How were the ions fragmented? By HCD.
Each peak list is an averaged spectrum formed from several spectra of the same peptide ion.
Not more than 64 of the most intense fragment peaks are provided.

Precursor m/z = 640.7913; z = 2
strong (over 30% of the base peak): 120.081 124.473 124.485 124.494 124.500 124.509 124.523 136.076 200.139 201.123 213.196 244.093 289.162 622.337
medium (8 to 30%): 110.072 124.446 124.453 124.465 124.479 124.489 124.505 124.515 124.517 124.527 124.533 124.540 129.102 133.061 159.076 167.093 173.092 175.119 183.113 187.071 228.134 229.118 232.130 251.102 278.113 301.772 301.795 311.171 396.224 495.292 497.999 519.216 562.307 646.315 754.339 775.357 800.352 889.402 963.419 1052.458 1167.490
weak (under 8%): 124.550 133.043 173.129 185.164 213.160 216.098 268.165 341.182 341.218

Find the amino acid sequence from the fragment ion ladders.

The 2+ precursor at m/z 640.7913 corresponds to a neutral mass of 1279.568 Da.

Start at 19.018 (water plus a proton) and follow the y series from the C-terminus:
y1 175.119: +156.101 = R
y2 289.162: +114.043 = N
y4 519.216: +230.054 = a mass that would fit D + D
y5 646.315: +127.099 = L/I(+14.02)
y6 775.357: +129.042 = E
y7 889.402: +114.045 = N
y8 1052.458: +163.056 = Y
y9 1167.490: +115.032 = D
Interval from the last y ion to the full peptide (MH+): 113.09 = L/I

Combined: LDYNEL(me)[gap 230.054]NR. These steps give only the mass of each gap. Read L as L or I.

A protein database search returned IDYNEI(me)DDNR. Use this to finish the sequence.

DD weighs 230.054, for the gap of 230.054.
The peptide's calculated mass is 1279.568 Da.

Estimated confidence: 99%
What each peak is:
- Y immonium, 136.076
- y1, 175.119
- a2, 201.123
- b2, 229.118
- y2, 289.162
- y4, 519.216
- y5, 646.315
- y6, 775.357
- y7, 889.402
- y8, 1052.458
- y9, 1167.490